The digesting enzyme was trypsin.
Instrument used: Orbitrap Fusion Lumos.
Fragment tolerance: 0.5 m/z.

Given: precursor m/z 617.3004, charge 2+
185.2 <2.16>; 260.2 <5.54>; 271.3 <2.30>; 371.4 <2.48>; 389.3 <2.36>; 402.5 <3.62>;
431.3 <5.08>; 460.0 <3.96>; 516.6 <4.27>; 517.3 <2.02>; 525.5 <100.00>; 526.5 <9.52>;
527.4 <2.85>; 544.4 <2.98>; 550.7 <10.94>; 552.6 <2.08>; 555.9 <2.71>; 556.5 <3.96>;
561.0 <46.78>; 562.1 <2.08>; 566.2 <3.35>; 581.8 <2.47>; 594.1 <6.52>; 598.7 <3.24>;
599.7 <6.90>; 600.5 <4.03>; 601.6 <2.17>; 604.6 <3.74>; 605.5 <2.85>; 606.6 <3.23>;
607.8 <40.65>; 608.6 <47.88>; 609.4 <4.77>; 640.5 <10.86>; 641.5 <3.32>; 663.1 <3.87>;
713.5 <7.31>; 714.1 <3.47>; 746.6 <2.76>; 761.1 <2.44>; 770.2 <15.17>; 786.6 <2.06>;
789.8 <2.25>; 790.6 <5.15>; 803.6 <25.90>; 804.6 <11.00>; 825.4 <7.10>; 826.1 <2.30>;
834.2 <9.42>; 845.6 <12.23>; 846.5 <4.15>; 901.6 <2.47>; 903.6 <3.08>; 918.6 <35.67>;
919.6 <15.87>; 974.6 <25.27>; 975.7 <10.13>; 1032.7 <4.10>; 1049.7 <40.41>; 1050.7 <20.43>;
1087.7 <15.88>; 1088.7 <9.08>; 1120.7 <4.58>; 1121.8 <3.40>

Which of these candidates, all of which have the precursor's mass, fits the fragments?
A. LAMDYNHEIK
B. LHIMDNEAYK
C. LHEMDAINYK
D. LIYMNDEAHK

Choose A, LAMDYNHEIK. Matched b and y ions stand at 19 for A, 4 for B, 5 for C and 6 for D.

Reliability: firm
Interpreted peaks:
185.2: b2
260.2: y2
371.4: y3-H2O
389.3: y3
402.5: y6++
431.3: b4
460.0: y7++
525.5: y8++
526.5: y4
527.4: y4 13C
561.0: y9++
608.6: p-H2O++
640.5: y5
641.5: y5 13C
786.6: y6-NH3
803.6: y6
804.6: y6 13C
845.6: b7
846.5: b7 13C
901.6: y7-NH3
918.6: y7
919.6: y7 13C
974.6: b8
975.7: b8 13C
1032.7: y8-NH3
1049.7: y8
1050.7: y8 13C
1087.7: b9
1088.7: b9 13C
1120.7: y9
1121.8: y9 13C